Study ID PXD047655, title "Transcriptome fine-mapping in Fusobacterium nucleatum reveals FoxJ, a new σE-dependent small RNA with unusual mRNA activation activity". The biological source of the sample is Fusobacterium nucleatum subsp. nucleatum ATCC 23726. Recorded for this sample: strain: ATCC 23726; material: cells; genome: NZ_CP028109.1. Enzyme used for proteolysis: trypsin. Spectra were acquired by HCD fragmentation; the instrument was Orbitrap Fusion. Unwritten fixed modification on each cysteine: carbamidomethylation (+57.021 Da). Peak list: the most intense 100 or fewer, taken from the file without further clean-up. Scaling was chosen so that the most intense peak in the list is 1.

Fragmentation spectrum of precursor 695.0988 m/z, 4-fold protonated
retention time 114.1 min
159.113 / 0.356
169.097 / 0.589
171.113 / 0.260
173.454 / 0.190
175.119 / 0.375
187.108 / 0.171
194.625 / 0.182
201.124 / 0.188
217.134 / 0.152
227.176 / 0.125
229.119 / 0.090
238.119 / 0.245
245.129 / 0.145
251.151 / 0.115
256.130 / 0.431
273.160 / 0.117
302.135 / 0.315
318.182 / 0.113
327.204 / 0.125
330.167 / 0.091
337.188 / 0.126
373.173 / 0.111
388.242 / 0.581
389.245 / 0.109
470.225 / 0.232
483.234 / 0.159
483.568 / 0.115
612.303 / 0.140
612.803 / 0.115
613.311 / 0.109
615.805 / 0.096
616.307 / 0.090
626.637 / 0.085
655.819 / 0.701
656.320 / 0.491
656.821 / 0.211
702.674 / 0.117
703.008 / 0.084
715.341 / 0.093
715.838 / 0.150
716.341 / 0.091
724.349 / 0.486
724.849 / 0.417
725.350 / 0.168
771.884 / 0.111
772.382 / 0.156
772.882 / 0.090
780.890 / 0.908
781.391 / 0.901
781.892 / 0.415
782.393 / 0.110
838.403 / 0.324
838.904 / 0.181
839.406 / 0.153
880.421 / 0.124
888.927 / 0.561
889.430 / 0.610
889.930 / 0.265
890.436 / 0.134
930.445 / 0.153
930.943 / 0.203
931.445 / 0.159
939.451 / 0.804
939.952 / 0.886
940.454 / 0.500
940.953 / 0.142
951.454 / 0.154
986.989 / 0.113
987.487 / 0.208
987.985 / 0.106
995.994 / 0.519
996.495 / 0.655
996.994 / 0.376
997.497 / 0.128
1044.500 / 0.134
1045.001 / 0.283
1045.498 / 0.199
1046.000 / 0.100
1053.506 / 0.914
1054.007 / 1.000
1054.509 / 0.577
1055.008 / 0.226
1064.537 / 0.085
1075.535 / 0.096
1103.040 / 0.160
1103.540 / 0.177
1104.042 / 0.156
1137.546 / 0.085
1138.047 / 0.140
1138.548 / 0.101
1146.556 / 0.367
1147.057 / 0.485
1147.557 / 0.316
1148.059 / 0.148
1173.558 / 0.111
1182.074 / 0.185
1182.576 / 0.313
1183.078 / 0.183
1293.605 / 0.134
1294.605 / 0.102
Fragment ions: y1 (175.119), y3 (388.242), y3^2+ (194.625), y10^2+ (612.303), y11^2+ (655.819), y12^2+ (724.349), y12^3+ (483.234), y13^2+ (780.890), y14^2+ (838.403), y15^2+ (888.927), y16^2+ (939.451), y16^3+ (626.637), y17^2+ (995.994), y18^2+ (1053.506), y18^3+ (702.674), y19^2+ (1103.040), y20^2+ (1146.556), y21^2+ (1182.074), y22^4+ (615.805), b2 (171.113), b3 (318.182), y9-NH3 (1075.535), y11-NH3 (1293.605), y12-H2O^2+ (715.341), y12-NH3^2+ (715.838), y13-H2O^2+ (771.884), y13-NH3^2+ (772.382), y15-NH3^2+ (880.421), y16-H2O^2+ (930.445), y16-NH3^2+ (930.943), y17-H2O^2+ (986.989), y17-NH3^2+ (987.487), y18-H2O^2+ (1044.500), y18-NH3^2+ (1045.001), y20-H2O^2+ (1137.546), y21-NH3^2+ (1173.558), internal SV-CO (159.113), internal PA (169.097), internal SV (187.108), internal DL-CO (201.124), internal FP-CO (217.134), internal DL (229.119), internal PAS-H2O (238.119), internal FP (245.129), internal LH (251.151), internal PAS (256.130), internal SVD (302.135), internal DLT (330.167), internal ASVD (373.173), internal PASVD (470.225), y3 iso1 (389.245), y12^3+ iso1 (483.568), y10^2+ iso1 (612.803), y11^2+ iso1 (656.320), y11^2+ iso2 (656.821), y18^3+ iso1 (703.008), y12-NH3^2+ iso1 (716.341), y12^2+ iso1 (724.849), y12^2+ iso2 (725.350), y13-NH3^2+ iso1 (772.882), y13^2+ iso1 (781.391), y13^2+ iso2 (781.892), y13^2+ iso3 (782.393), y14^2+ iso1 (838.904), y14^2+ iso2 (839.406), y15^2+ iso1 (889.430), y15^2+ iso2 (889.930), y15^2+ iso3 (890.436), y16-NH3^2+ iso1 (931.445), y16^2+ iso1 (939.952), y16^2+ iso2 (940.454), y16^2+ iso3 (940.953), y17-NH3^2+ iso1 (987.985), y17^2+ iso1 (996.495), y17^2+ iso2 (996.994), y17^2+ iso3 (997.497), y18-NH3^2+ iso1 (1045.498), y18-NH3^2+ iso2 (1046.000), y18^2+ iso1 (1054.007), y18^2+ iso2 (1054.509), y18^2+ iso3 (1055.008), y19^2+ iso1 (1103.540), y19^2+ iso2 (1104.042), y20-H2O^2+ iso1 (1138.047), y20-H2O^2+ iso2 (1138.548), y20^2+ iso1 (1147.057), y20^2+ iso2 (1147.557), y20^2+ iso3 (1148.059), y21^2+ iso1 (1182.576), y21^2+ iso2 (1183.078), y11-NH3 iso1 (1294.605)
Rank 1: GIFPASVDLTTDLHSMGQYIQDGRR (confidence 99%)
Molecular formula: C120H189N35O39S; Theoretical neutral mass: 2776.3603 Da; Precursor mass error: +2.1 ppm; Share of listed intensity explained: 96%; Bond coverage: 16 of 24; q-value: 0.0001; Protein match: Glucose-6-phosphate isomerase (pgi, Q8RHH5); Protein's organism: Fusobacterium nucleatum; Measured neutral mass: 2776.366 Da; Residues whose order the peaks leave open: G1-I2, M16-D22, G23-R24